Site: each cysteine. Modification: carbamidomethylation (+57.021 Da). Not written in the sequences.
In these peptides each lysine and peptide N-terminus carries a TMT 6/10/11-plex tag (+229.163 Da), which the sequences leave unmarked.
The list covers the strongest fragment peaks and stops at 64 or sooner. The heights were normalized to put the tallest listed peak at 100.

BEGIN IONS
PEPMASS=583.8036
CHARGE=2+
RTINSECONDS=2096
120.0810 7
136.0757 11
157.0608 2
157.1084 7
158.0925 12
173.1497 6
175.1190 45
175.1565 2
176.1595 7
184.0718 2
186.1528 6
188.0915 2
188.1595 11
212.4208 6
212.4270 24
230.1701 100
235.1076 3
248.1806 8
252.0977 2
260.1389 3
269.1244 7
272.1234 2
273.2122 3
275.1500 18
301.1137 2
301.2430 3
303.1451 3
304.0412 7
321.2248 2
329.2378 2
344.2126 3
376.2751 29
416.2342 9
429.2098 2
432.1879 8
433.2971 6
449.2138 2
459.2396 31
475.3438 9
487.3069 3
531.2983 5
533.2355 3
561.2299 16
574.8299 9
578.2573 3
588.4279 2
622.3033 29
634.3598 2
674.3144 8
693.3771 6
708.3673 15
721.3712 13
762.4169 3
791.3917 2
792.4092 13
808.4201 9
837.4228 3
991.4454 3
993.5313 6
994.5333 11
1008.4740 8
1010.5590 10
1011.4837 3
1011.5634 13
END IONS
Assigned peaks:
136.0757 imm(Y)
157.1084 y1-H2O
158.0925 y1-NH3
175.1190 y1
230.1701 tag ion
272.1234 internal-AAE
344.2126 b1
429.2098 y4-NH3
459.2396 b2
622.3033 b3
693.3771 a4
708.3673 y6
721.3712 b4
792.4092 b5
Best hit: NDYVAAER
Match confidence: 99%
PTMs: only the fixed ones | Calculated monoisotopic mass: 1165.5930 Da | Intensity explained: 47% | Bonds covered: 6 of 7 | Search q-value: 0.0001 | Species: Mus musculus | Measured neutral mass: 1165.593 Da | Residues whose order the peaks leave open: A6-E7

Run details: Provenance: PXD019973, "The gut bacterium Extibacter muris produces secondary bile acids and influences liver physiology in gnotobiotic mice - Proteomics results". Species sampled: Mus musculus. Sample details: material: liver. Digestion enzyme: trypsin. Data were collected on Q Exactive HF.